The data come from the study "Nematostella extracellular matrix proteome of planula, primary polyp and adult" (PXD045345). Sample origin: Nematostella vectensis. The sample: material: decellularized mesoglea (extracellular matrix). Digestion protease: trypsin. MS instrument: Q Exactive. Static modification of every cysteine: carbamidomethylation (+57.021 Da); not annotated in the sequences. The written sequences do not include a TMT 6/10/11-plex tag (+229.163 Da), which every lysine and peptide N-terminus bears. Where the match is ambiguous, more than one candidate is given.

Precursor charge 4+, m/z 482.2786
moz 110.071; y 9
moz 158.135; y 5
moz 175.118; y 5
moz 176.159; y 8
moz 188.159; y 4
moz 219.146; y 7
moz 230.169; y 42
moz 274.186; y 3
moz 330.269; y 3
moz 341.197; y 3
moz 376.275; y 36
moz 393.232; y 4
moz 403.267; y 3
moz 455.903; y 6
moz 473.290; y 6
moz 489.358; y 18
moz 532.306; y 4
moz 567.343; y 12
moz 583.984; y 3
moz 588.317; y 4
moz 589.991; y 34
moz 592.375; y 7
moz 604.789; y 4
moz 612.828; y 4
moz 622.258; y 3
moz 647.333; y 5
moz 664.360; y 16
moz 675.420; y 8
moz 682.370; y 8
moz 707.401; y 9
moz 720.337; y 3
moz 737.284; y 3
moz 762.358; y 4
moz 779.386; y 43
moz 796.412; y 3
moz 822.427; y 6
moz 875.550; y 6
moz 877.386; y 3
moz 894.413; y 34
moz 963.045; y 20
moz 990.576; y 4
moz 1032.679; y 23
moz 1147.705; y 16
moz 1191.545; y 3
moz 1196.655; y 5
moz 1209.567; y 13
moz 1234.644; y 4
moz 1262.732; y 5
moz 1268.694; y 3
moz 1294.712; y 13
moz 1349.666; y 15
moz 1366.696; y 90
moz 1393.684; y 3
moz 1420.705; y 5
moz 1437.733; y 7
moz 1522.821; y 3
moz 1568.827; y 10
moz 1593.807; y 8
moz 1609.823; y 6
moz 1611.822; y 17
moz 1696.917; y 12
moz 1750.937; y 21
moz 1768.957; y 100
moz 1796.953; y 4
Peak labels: 376.275 -> y1, 489.358 -> y2, 675.420 -> y4, 1032.679 -> y5, 1147.705 -> y6, 1262.732 -> y7, 393.232 -> b1, 664.360 -> b3, 779.386 -> b4, 894.413 -> b5, 1366.696 -> b7, 1437.733 -> b8, 532.306 -> b2-NH3, 647.333 -> b3-NH3, 762.358 -> b4-NH3, 877.386 -> b5-NH3, 1234.644 -> b6-NH3, 1349.666 -> b7-NH3, 1420.705 -> b8-NH3, 473.290 -> internal DK, 588.317 -> internal DDK, 230.169 -> tag ion
Sequence: YRDDDKDALK
Confidence in the match: firm, 99%
Modified residues: only the fixed ones; Theoretical neutral mass: 1925.0827 Da; Mass error: +1.4 ppm; Explained intensity: 49%; Cleavages seen: 8 of 9; Species: Nematostella vectensis; Precursor neutral mass: 1925.085 Da; Residues the ladder does not order: R2-D3